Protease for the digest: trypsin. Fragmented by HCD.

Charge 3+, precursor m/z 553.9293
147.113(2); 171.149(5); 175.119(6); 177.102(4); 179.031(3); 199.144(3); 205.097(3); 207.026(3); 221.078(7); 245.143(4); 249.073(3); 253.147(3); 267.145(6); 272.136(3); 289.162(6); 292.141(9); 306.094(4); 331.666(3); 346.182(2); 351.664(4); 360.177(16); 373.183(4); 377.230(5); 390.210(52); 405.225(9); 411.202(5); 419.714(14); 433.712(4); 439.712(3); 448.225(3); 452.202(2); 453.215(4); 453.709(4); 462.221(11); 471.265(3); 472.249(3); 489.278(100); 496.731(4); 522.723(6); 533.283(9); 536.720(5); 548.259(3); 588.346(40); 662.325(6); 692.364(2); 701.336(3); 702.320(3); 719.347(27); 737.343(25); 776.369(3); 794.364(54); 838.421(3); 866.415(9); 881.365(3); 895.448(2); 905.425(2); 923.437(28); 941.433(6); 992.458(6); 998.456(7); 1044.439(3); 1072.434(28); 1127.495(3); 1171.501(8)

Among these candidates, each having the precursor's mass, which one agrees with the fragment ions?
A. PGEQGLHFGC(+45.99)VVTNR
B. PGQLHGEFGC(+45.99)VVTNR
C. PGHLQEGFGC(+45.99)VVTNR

It's C: PGHLQEGFGC(+45.99)VVTNR. Count the b and y ions that match: 18 for A, 21 for B and 26 for C.

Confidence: confident, 99%
Peak assignments:
int. VV-CO: 171.149
y(1): 175.119
int. GF-CO: 177.102
int. GC(+45.99)-CO: 179.031
int. VV: 199.144
int. GF: 205.097
int. GC(+45.99): 207.026
int. C(+45.99)V-CO: 221.078
y(4)++: 245.143
int. C(+45.99)V: 249.073
b(5)++: 267.145
y(2)-NH3: 272.136
y(2): 289.162
b(3): 292.141
int. GC(+45.99)V: 306.094
b(6)++: 331.666
b(7)-NH3++: 351.664
b(7)++: 360.177
y(3)-NH3: 373.183
a(4): 377.230
y(3): 390.210
b(4): 405.225
b(8)++: 433.712
b(9)-H2O++: 453.215
b(9)-NH3++: 453.709
b(9)++: 462.221
y(4)-H2O: 471.265
y(4)-NH3: 472.249
y(4): 489.278
b(5): 533.283
b(10)++: 536.720
precursor-NH3+++: 548.259
y(5): 588.346
b(6): 662.325
b(7)-H2O: 701.336
b(7)-NH3: 702.320
b(7): 719.347
y(6): 737.343
y(7): 794.364
a(8): 838.421
b(8): 866.415
a(9): 895.448
b(9)-H2O: 905.425
b(9): 923.437
y(8): 941.433
y(9): 998.456
a(10): 1044.439
b(10): 1072.434
y(10): 1127.495
b(11): 1171.501